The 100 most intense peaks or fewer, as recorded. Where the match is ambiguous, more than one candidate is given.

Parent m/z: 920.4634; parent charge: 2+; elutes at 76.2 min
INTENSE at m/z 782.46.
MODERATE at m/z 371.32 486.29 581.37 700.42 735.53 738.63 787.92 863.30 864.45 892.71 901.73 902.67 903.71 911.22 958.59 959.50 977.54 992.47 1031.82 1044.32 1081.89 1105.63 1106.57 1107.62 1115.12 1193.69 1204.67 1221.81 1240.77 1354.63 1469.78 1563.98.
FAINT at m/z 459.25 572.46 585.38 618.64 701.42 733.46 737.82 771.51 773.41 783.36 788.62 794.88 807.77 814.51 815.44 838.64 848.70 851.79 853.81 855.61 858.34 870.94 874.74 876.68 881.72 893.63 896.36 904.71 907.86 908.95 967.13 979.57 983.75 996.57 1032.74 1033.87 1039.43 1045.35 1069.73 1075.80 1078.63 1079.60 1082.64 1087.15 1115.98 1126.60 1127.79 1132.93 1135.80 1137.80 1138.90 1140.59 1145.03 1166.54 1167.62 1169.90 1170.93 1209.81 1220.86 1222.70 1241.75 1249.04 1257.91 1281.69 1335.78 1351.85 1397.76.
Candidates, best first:
1. YIPDFVIEYDVDPVR (99%)
Modifications: none; Calculated monoisotopic mass: 1838.9091 Da; Precursor mass error: +1.7 ppm; Intensity explained: 43%; Bond coverage: 9 of 14; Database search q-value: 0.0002; Species: Clostridioides difficile; Residues whose order the peaks leave open: Y1-I2, P3-F5, P13-R15
Peaks accounted for:
371.32  y3
486.29  y4
585.38  y5
700.42  y6
735.53  b6
782.46  y13^2
863.30  y7
864.45  y7 M+1
959.50  b8-H2O
977.54  b8
992.47  y8
1105.63  y9
1106.57  y9 M+1
1140.59  b9
1204.67  y10
1354.63  b11
1469.78  b12
1563.98  y13

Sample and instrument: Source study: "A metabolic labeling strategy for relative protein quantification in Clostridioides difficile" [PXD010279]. The material is from Clostridioides difficile 630. The study establishes 15N metabolic labeling for relative protein quantification in Clostridioides difficile 630Δerm. Cytosolic proteomes of cells grown in complex medium (BHI) and two minimal media (CDMM, CDCM), harvested in late exponential and early stationary phase in biological triplicates, were spiked with a 15N-labelled heavy standard and compared with label-free quantification (NSAF, LFQ). Cytosolic protein from sonicated cells, 14N sample mixed 1:1 with 15N heavy standard, SDS-PAGE with 10 gel slices, in-gel trypsin digestion, iRT peptides; nanoLC C18 80 min gradient, LTQ Orbitrap Velos Pro, top-20 DDA. Recorded for this sample: strain: 630Δerm; material: cells; extract: cytosolic protein fraction; medium: brain heart infusion (BHI) complex medium; time: late exponential phase; internal standard: 15N-labelled cells grown on 15N-CDCM. Proteins were digested with trypsin. MS2 spectra: CID, acquired on LTQ Orbitrap Velos. Fragment masses are of low resolution, good to about 0.5 m/z.